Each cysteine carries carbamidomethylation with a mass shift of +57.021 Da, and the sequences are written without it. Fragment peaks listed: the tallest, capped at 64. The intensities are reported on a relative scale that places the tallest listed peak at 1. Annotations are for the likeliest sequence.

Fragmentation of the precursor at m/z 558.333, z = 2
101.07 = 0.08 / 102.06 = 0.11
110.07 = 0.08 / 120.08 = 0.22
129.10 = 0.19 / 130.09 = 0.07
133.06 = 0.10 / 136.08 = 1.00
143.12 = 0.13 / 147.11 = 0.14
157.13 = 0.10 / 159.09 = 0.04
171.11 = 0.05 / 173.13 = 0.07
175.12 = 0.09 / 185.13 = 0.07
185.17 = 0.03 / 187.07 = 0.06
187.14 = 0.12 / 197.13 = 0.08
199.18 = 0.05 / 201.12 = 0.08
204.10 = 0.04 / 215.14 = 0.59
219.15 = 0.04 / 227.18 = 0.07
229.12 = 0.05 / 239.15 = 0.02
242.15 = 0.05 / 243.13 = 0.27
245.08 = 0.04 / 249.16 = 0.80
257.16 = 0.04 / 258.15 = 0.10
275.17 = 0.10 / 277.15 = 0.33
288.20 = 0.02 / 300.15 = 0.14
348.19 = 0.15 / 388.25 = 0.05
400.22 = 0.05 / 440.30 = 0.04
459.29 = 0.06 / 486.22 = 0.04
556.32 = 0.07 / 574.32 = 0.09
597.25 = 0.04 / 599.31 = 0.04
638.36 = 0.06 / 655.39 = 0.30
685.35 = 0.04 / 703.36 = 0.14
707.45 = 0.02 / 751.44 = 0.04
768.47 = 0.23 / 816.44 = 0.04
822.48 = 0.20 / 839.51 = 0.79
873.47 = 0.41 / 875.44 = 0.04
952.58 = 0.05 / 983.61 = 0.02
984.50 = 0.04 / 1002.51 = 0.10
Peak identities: 133.06: y1 | 204.10: y2 | 400.22: y4 | 556.32: y5 | 655.39: y6 | 768.47: y7 | 839.51: y8 | 277.15: b2 | 348.19: b3 | 983.61: b9 | 187.07: y2-NH3 | 638.36: y6-NH3 | 751.44: y7-NH3 | 822.48: y8-NH3 | 249.16: a2 | 143.12: internal-VA-CO | 157.13: internal-LA-CO | 171.11: internal-VA | 185.13: internal-LA | 197.13: internal-PV | 440.30: internal-AIVR | 136.08: immonium Y
Hits:
1. YLAIVRPVAN (confidence 0.99)
Theoretical neutral mass: 1114.6499 Da
Cleavages seen: 7 of 9
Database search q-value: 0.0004
Protein match: Apelin receptor (APLNR, P35414)
Residues: 128-137
Taxon: Homo sapiens
Observed mass: 1114.651 Da
Stretches of unproven order: Y1-L2, P7-V8

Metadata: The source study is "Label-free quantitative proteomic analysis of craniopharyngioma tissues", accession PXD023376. Origin (species): Homo sapiens. Sample conditions: material: tumor tissue; clinical group: adamantinomatous craniopharyngioma. Enzyme used for proteolysis: trypsin. Tandem mass spectra were obtained on Q Exactive Plus by means of HCD fragmentation.